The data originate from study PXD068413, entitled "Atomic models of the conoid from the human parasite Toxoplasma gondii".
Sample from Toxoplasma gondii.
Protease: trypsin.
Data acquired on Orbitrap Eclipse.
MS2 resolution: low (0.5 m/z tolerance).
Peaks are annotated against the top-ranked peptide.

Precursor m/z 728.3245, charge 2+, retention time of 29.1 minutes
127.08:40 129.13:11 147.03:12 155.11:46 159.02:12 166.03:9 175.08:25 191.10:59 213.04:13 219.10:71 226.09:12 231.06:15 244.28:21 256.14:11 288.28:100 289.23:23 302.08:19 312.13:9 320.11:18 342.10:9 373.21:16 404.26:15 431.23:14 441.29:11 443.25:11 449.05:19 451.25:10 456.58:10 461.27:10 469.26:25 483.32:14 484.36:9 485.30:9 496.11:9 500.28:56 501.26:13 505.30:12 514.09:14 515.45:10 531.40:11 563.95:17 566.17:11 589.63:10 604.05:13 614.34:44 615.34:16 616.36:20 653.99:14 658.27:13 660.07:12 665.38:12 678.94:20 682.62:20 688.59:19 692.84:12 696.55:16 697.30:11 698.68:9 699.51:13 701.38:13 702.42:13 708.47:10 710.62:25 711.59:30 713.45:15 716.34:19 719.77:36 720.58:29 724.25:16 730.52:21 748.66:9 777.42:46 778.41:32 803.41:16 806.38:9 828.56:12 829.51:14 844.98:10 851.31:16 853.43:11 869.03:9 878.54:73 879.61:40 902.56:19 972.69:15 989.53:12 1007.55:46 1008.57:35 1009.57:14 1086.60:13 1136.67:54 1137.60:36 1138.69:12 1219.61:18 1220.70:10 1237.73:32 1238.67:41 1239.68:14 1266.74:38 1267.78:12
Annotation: 175.08 (y_1+), 191.10 (a_2+), 219.10 (b_2+), 288.28 (y_2+), 302.08 (b_3-H2O+), 320.11 (b_3+), 431.23 (b_4-H2O+), 483.32 (y_4-NH3+), 500.28 (y_4+), 501.26 (y_4+ 13C), 614.34 (y_5+), 615.34 (y_5+ 13C), 719.77 (prec-H2O++), 777.42 (y_6+), 878.54 (y_7+), 879.61 (y_7+ 13C), 989.53 (y_8-H2O+), 1007.55 (y_8+), 1008.57 (y_8+ 13C), 1136.67 (y_9+), 1137.60 (y_9+ 13C), 1219.61 (y_10-H2O+), 1220.70 (y_10-H2O+ 13C), 1237.73 (y_10+)
Peptide: M(ox)ATEETYNPDLR
ID confidence: 99%
Chemical formula: C60H94N16O24S; Theoretical neutral mass: 1454.6348 Da; Error: -0.2 ppm; Explained intensity: 43%; Protein: AP complex subunit beta (TGME49_240870, S8GQ34); Taxon: Toxoplasma gondii; Order not shown by the fragments: M1-A2, P9-D10